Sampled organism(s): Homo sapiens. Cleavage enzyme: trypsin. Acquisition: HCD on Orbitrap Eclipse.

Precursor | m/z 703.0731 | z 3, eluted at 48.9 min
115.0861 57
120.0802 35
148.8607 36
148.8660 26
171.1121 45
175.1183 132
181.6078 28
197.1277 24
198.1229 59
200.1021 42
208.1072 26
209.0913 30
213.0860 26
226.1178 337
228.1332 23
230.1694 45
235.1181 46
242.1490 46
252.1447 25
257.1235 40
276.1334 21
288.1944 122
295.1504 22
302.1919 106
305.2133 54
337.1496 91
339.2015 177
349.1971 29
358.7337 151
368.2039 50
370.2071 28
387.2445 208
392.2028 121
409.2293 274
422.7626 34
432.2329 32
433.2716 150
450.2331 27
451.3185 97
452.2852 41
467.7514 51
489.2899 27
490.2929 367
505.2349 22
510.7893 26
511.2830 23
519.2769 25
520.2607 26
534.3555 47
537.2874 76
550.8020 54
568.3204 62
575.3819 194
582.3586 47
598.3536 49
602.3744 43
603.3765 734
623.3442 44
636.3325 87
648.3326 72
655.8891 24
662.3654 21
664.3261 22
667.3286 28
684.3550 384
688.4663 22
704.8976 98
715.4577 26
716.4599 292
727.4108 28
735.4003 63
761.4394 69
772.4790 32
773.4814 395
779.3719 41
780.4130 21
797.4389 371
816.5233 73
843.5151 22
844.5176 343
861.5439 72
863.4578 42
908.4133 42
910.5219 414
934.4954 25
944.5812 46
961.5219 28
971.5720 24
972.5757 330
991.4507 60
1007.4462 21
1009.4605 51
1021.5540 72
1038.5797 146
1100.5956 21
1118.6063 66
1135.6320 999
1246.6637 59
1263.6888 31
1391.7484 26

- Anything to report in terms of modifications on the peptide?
  Yes, this peptide has a TMTpro tag on the N-terminus.

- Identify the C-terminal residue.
  Residue: arginine (R).

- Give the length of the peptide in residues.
  Length: 16 residues.

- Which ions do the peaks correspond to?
  immonium F (120.0802), GI internal (171.1121), y1 (175.1183), QP-CO internal (198.1229), AQ internal (200.1021), QP internal (226.1178), PH internal (235.1181), QL internal (242.1490), GAQ internal (257.1235), FQ internal (276.1334), y2-NH3 (295.1504), cleaved tag (305.2133), PQL internal (339.2015), LGAQ internal (370.2071), y3-NH3 (392.2028), y3 (409.2293), b1 (433.2716), PQLI internal (452.2852), b2 (490.2929), y8-NH3++ (511.2830), y4-H2O (519.2769), y4-NH3 (520.2607), y4 (537.2874), y9++ (568.3204), a3 (575.3819), b3 (603.3765), y5-NH3 (667.3286), y5 (684.3550), a4 (688.4663), b4 (716.4599), PQLIFQ internal (727.4108), b5 (773.4814), y6-NH3 (780.4130), y6 (797.4389), a6 (816.5233), b6 (844.5176), y7 (910.5219), a7 (944.5812), b7 (972.5757), y8-NH3 (1021.5540), y8 (1038.5797), y9-NH3 (1118.6063), y9 (1135.6320), y10-NH3 (1246.6637), y10 (1263.6888), y12 (1391.7484)

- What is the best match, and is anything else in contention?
  (tmtpro)-QGILGAQPQLIFQPHR
Confidence in the match: high, 99%